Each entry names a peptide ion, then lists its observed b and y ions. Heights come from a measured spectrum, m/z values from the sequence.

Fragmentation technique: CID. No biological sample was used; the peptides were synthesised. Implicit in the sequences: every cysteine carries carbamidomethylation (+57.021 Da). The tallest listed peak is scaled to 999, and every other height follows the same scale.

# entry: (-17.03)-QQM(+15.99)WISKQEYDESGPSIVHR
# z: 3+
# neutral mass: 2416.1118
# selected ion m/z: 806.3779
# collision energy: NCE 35
# M/Z	rel. int.	ion
240.098	50	b2
262.669	10	y4^2
306.185	20	y5^2
312.178	120	y2
354.711	180	y6^2
383.222	150	y7^2
387.133	310	b3
411.246	360	y3
426.738	140	y8^2
451.215	50	b7^2
491.259	120	y9^2
515.245	170	b8^2
524.330	200	y4
548.773	80	y10^2
573.213	839	b4
579.766	180	b9^2
611.362	190	y5
630.304	220	y11^2
661.298	60	b10^2
686.297	999	b5
694.826	120	y12^2
708.415	889	y6
718.811	140	b11^2
758.855	440	y13^2
765.437	869	y7
773.329	220	b6
783.332	300	b12^2
822.902	190	y14^2
826.849	110	b13^2
852.469	659	y8
855.359	120	b14^2
866.418	889	y15^2
901.424	130	b7
903.886	70	b15^2
922.961	480	y16^2
947.402	80	b16^2
981.511	290	y9
1003.944	100	b17^2
1016.000	190	y17^2
1029.482	160	b8
1053.478	60	b18^2
1089.518	70	y18^2
1096.538	280	y10
1122.007	220	b19^2
1153.547	40	y19^2
1158.525	350	b9
1259.601	80	y11
1321.588	120	b10
1388.644	20	y12
1436.615	150	b11
1516.703	10	y13
1565.658	40	b12
1652.690	50	b13
1709.711	50	b14

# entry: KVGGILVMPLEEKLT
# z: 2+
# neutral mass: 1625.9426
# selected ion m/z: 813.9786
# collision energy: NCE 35
# M/Z	rel. int.	ion
361.245	20	y3
455.298	50	b5
490.287	30	y4
568.382	50	b6
569.339	20	b11^2
586.833	20	y10^2
619.330	10	y5
667.450	190	b7
671.886	10	y12^2
697.907	110	b13^2
700.397	20	y13^2
732.414	30	y6
749.931	20	y14^2
754.449	999	b14^2
798.491	280	b8
829.467	100	y7
895.543	20	b9
960.507	150	y8
1008.627	70	b10
1059.575	60	y9
1137.670	140	b11
1172.660	50	y10
1266.713	190	b12
1394.808	30	b13
1399.786	30	y13
1498.855	20	y14

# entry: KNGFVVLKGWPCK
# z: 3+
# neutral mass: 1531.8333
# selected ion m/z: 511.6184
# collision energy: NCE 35
# M/Z	rel. int.	ion
243.145	50	b2
300.167	60	b3
307.143	30	y2
324.152	20	y5^2
379.732	40	b7^2
388.200	190	y6^2
404.196	470	y3
443.779	40	b8^2
444.742	240	y7^2
447.235	80	b4
472.290	210	b9^2
494.276	310	y8^2
543.810	160	y9^2
546.303	160	b5
565.329	120	b10^2
590.276	120	y4
613.856	30	b11^2
617.344	280	y10^2
645.372	859	b6
647.297	999	y5
693.871	270	b12^2
702.876	80	y12^2
758.456	430	b7
775.392	190	y6
886.551	30	b8
888.476	70	y7
987.544	20	y8
1129.652	30	b10

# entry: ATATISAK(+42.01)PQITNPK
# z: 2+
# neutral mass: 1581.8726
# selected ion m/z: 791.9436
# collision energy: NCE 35
# M/Z	rel. int.	ion
244.129	80	b3
345.177	30	b4
358.208	100	y3
442.248	20	b9^2
458.261	90	b5
459.256	180	y4
545.293	40	b6
563.317	20	y10^2
572.340	90	y5
616.330	60	b7
619.859	40	y11^2
670.383	50	y12^2
700.399	20	y6
705.901	50	y13^2
797.452	529	y7
967.557	569	y8
1011.547	20	b10
1038.594	340	y9
1124.631	140	b11
1125.626	999	y10
1225.679	100	b12
1238.710	80	y11
1339.722	240	b13

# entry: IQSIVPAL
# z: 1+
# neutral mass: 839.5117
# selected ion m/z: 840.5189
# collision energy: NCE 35
# M/Z	rel. int.	ion
300.192	20	y3
329.182	120	b3
399.260	20	y4
442.266	260	b4
541.334	999	b5
638.387	60	b6
709.424	170	b7
727.435	40	y7

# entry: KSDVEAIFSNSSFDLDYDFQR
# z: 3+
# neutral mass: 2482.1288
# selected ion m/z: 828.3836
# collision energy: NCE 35
# M/Z	rel. int.	ion
303.178	70	y2
315.658	120	b6^2
331.161	30	b3
430.230	60	b4
445.735	10	b8^2
450.246	230	y3
478.727	30	y7^2
489.251	20	b9^2
536.241	60	y8^2
546.272	60	b10^2
559.272	70	b5
565.273	609	y4
589.788	170	b11^2
609.775	140	y9^2
630.309	140	b6
633.304	70	b12^2
653.291	100	y10^2
696.807	60	y11^2
706.838	80	b13^2
728.336	639	y5
743.393	999	b7
753.828	100	y12^2
764.352	519	b14^2
797.344	290	y13^2
820.894	80	b15^2
843.363	919	y6
870.879	460	y14^2
878.407	430	b16^2
890.462	270	b8
927.421	70	y15^2
956.447	370	y7
959.939	220	b17^2
962.939	40	y16^2
977.494	100	b9
1017.452	360	b18^2
1027.461	70	y17^2
1071.474	529	y8
1076.995	20	y18^2
1090.987	80	b19^2
1091.537	180	b10
1134.508	30	y19^2
1155.016	330	b20^2
1178.024	20	y20^2
1178.569	60	b11
1218.543	210	y9
1265.601	120	b12
1305.575	90	y10
1392.607	20	y11
1412.669	50	b13
1506.650	20	y12
1527.696	20	b14

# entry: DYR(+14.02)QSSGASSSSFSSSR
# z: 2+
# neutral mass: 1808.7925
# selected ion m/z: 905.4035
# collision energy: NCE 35
# M/Z	rel. int.	ion
436.215	10	y4
577.273	10	b4
670.315	10	y6
757.348	30	y7
766.358	20	y15^2
844.380	10	y8
847.890	999	y16^2
931.412	20	y9
1059.470	20	y11
1146.502	10	y12
1233.534	30	y13
1361.593	30	y14

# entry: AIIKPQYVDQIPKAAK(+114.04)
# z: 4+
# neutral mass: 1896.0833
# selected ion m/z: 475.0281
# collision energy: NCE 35
# M/Z	rel. int.	ion
185.128	50	b2
314.692	20	y5^2
407.745	10	b7^2
457.279	20	b8^2
533.967	120	y13^3
542.311	10	y9^2
571.661	999	y14^3
578.822	10	b10^2
609.356	10	y15^3
623.843	10	y10^2
628.378	60	y5
736.399	20	y12^2
800.446	10	y13^2

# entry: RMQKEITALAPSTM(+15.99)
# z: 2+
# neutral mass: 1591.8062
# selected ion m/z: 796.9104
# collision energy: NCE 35
# M/Z	rel. int.	ion
267.101	40	y2
354.133	30	y3
416.207	10	b3
444.242	10	b7^2
451.186	490	y4
522.223	200	y5
536.303	20	b9^2
544.302	60	b4
571.821	30	b10^2
620.348	30	b11^2
635.307	30	y6
663.864	40	b12^2
673.345	40	b5
706.344	30	y7
714.387	80	b13^2
786.429	60	b6
807.392	10	y8
887.477	40	b7
958.514	90	b8
1071.598	390	b9
1142.635	999	b10
1326.720	10	b12

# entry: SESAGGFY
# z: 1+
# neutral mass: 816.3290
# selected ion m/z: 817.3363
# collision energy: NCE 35
# M/Z	rel. int.	ion
304.114	10	b3
329.150	20	y2
375.151	10	b4
386.171	30	y3
432.173	30	b5
443.193	60	y4
489.194	80	b6
514.230	80	y5
601.262	380	y6
636.262	999	b7

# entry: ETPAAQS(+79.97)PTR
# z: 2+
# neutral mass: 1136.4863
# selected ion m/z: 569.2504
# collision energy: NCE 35
# M/Z	rel. int.	ion
231.098	10	b2
373.219	30	y3
405.679	90	y7^2
454.205	999	y8^2
470.225	10	b5
540.218	120	y4
598.283	10	b6
668.276	60	y5
739.313	70	y6
810.351	10	y7
907.403	50	y8